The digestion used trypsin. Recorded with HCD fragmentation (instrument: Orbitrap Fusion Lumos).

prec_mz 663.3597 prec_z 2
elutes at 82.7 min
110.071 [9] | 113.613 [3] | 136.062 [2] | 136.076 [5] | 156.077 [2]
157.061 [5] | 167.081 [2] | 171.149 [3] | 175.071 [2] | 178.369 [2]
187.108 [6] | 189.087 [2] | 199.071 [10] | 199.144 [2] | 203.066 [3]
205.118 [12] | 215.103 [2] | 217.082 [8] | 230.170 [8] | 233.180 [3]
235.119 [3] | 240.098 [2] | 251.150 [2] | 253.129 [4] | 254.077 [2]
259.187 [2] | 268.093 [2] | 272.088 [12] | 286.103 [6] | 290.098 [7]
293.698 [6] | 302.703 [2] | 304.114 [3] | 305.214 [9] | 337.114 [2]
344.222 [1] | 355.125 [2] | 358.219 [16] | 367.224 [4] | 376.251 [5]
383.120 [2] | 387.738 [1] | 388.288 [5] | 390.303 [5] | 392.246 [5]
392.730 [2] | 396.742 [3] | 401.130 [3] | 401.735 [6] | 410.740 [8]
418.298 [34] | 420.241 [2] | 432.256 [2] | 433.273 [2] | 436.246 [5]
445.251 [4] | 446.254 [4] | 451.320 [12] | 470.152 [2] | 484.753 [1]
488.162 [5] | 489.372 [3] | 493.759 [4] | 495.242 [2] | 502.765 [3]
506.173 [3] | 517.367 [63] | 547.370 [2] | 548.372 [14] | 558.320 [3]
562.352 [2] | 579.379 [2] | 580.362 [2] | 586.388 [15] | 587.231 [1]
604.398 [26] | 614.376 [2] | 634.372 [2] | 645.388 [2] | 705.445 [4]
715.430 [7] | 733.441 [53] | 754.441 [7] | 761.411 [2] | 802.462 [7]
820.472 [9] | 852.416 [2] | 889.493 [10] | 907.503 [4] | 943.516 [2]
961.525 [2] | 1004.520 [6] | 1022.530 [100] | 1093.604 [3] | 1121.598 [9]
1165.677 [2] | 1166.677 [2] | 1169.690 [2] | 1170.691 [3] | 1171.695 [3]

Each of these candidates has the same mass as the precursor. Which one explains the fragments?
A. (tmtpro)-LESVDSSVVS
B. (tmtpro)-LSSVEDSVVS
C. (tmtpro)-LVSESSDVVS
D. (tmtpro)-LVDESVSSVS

Candidate C, (tmtpro)-LVSESSDVVS.

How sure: 99%
Interpreted peaks:
y2	205.118
b1	418.298
b2	517.367
b3	604.398
b4	733.441
b5	820.472
b6	907.503
b7	1022.530
b8	1121.598
y2-H2O	187.108
b3-H2O	586.388
b4-H2O	715.430
b5-H2O	802.462
b6-H2O	889.493
b7-H2O	1004.520
a1	390.303
a2	489.372
a4	705.445
a8	1093.604
int SS-H2O	157.061
int VV-CO	171.149
int SS	175.071
int SE-CO	189.087
int SE-H2O	199.071
int VV	199.144
int SD	203.066
int DV	215.103
int SE	217.082
int SSD-H2O	272.088
int SES-H2O	286.103
int SSD	290.098
int SES	304.114
cleaved tag	305.214